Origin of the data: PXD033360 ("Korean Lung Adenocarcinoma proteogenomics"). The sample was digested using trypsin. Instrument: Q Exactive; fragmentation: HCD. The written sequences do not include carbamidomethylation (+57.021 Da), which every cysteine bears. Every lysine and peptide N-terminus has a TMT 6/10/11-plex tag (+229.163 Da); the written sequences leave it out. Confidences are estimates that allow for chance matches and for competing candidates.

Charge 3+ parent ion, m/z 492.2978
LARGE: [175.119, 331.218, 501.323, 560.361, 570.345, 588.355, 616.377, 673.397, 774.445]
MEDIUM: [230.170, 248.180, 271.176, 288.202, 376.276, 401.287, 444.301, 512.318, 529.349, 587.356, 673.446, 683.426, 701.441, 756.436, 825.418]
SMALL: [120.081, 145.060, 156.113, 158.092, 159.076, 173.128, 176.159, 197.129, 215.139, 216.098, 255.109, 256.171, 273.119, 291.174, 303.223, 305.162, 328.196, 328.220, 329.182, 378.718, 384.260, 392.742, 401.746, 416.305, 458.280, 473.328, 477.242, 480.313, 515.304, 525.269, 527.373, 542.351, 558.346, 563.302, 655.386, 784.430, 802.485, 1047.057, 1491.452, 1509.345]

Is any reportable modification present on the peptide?
None.

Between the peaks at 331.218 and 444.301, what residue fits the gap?
The residue matching the gap of 113.083 is leucine or isoleucine (L/I), residue mass 113.084.

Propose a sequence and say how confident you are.
TLGSLTGSQLLR
Conf.: 99%

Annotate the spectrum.
175.119: y1+ +R
288.202: y2+ +L
401.287: y3+ +L
529.349: y4+ +Q
616.377: y5+ +S
673.397: y6+ +G
774.445: y7+ +T
331.218: b1+ +T
444.301: b2+ +L
501.323: b3+ +G
588.355: b4+ +S
701.441: b5+ +L
802.485: b6+ +T
158.092: y1-NH3+
271.176: y2-NH3+
384.260: y3-NH3+
512.318: y4-NH3+
655.386: y6-H2O+
328.196: y6-H2O++
756.436: y7-H2O+
378.718: y7-H2O++
570.345: b4-H2O+
683.426: b5-H2O+
303.223: a1+
416.305: a2+
473.328: a3+
560.361: a4+
673.446: a5+
145.060: internal GS
159.076: internal TG
197.129: internal LT-H2O
215.139: internal LT
216.098: internal SQ
255.109: internal GSQ-H2O
273.119: internal GSQ
329.182: internal SQL
230.170: intact tag